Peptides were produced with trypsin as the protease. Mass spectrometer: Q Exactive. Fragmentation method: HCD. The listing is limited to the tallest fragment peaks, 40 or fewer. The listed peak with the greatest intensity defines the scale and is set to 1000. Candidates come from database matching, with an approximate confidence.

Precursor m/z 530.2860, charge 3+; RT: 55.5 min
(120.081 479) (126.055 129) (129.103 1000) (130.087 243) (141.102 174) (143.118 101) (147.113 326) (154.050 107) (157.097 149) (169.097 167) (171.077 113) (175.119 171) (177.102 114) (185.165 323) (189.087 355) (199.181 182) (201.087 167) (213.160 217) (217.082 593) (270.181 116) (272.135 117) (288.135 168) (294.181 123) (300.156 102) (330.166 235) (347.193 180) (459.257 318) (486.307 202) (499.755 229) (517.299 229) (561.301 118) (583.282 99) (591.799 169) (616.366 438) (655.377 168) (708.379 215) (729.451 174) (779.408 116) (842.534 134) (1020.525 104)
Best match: GVEAVLAIKEN[Deamidated]SETK 0.45
What each peak is: 129.103 is a2, 130.087 is y1-NH3, 147.113 is y1, 157.097 is b2, 300.156 is internal VEA, 708.379 is y13-NH3²⁺, 1020.525 is y9